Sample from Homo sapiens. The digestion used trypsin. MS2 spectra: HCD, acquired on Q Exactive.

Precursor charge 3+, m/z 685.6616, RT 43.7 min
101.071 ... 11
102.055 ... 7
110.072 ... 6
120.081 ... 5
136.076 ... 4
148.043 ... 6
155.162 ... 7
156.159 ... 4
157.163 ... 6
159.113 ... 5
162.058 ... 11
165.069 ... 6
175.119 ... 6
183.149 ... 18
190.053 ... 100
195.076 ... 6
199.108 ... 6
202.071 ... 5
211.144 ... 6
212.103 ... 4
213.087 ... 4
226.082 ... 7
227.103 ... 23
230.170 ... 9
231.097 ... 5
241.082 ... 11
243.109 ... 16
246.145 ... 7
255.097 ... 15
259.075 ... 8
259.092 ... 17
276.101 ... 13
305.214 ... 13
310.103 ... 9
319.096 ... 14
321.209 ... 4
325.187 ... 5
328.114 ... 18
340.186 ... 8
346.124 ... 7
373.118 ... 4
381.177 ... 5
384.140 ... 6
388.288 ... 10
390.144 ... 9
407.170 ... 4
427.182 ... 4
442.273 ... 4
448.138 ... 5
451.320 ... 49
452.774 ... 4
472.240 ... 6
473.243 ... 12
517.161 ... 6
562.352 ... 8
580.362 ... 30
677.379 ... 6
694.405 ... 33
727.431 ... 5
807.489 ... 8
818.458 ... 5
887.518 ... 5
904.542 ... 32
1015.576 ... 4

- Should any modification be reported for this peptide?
  Yes, list acetylation on the N-terminus, oxidation on M1, oxidation on M8 and a TMTpro tag on K14.

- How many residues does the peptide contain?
  14 amino acid residues.

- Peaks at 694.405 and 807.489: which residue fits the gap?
  Measured gap 113.084 versus residue mass 113.084: a match to leucine or isoleucine (L/I).

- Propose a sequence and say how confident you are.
  (ac)-M(ox)EESVNQM(ox)QPLNEK(tmtpro) (very strong, 99%)

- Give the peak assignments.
  101.071 Q immonium, 102.055 E immonium, 162.058 a1, 183.149 internal PL-CO, 190.053 b1, 211.144 internal PL, 231.097 internal EE-CO, 241.082 internal EE-H2O, 243.109 internal NQ, 255.097 b2-CH4SO, 259.092 internal EE, 276.101 internal QM(ox), 305.214 cleaved tag, 319.096 b2, 325.187 internal PLN, 328.114 internal EES-H2O, 346.124 internal EES, 384.140 b3-CH4SO, 390.144 internal NQM(ox), 448.138 b3, 451.320 y1, 452.774 y5^2, 517.161 b4-H2O, 562.352 y2-H2O, 580.362 y2, 677.379 y3-NH3, 694.405 y3, 807.489 y4, 887.518 y5-NH3, 904.542 y5, 1015.576 y6-NH3

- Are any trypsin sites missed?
  It has none.